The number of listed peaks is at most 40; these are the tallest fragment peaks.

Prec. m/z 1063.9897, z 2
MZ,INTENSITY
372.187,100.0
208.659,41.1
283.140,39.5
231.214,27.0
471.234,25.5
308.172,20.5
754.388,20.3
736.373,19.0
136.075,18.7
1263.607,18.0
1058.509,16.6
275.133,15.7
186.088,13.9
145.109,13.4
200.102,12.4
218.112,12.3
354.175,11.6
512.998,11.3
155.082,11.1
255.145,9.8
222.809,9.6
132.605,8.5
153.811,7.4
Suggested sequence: (itraq4)-YYPSVTSSQQGSYYPGQA
Est. probability: 90%
Mods: an iTRAQ 4-plex tag on the N-terminus | Precursor mass error: -3.1 ppm | Intensity explained: 69% | Measured neutral mass: 2125.965 Da | Cleavage: one end was not made by the enzyme | Stretches of unproven order: P3-V5, T6-Y14, Q17-A18
Assignments: {"136.075": "immonium Y", "145.109": "whole tag", "155.082": "internal PG", "186.088": "internal QG", "200.102": "y2-H2O", "218.112": "y2", "275.133": "y3", "283.140": "internal PGQ", "308.172": "b1", "354.175": "y4-H2O", "372.187": "y4", "471.234": "b2", "736.373": "b5-H2O", "754.388": "b5"}

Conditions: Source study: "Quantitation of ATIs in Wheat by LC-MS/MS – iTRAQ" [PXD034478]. The study's record names Triticum aestivum and Triticum turgidum subsp. durum. Sample details: material: wholemeal flour (grain); extract: total extractable protein (50% 1-propanol, Tris-HCl, DTT), tryptic peptides; itraq mix: control cultivar (114, 116) and ATI-silenced line (115, 117). Enzymatic digestion was performed using trypsin. Acquired on Q Exactive HF.